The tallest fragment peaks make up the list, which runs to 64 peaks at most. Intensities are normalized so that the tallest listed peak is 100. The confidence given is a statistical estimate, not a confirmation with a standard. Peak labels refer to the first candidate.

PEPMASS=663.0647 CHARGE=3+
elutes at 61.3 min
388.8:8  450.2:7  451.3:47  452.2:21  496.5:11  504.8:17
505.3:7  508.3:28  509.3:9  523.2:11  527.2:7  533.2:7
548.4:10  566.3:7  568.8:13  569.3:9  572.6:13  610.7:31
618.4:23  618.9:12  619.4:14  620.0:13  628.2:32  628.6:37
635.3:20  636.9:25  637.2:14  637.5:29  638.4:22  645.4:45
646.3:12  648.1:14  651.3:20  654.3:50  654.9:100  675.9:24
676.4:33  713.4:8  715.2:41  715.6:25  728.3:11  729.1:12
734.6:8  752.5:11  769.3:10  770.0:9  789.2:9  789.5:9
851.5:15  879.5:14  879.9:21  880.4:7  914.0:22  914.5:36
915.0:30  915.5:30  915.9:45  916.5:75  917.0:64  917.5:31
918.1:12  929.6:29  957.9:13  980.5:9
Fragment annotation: y1 (451.3); b4++ (504.8); b5++ (533.2); b6++ (568.8); b7++ (618.4); y2 (637.5); b8++ (675.9); y3-H2O (734.6); y3 (752.5); y4 (851.5); b3 (879.5)
Peptide call: (tmtpro)-AK(tmtpro)AEGAVDWK(tmtpro)
Certainty: 90%
Mods: a TMTpro tag on the N-terminus, a TMTpro tag on K2 and a TMTpro tag on K10 | Chemical formula: C72[13C]21H150N16[15N]6O24 | Theoretical neutral mass: 1986.1720 Da | Precursor error: +0.1 ppm | Matched intensity: 15% | Observed mass: 1986.172 Da

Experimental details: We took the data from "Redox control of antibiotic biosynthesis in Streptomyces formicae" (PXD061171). Biological source: Streptomyces formicae. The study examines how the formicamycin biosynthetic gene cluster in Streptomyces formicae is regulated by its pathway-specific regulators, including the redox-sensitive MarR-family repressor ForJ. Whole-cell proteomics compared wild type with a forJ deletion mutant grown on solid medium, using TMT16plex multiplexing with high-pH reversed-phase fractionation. Sample conditions: material: whole-cell biomass; medium: SFM agar; time: 5 days growth. Enzymatic digestion was performed using trypsin. Mass spectrometer Orbitrap Eclipse, fragmentation CID. Fragment tolerance: 0.5 m/z.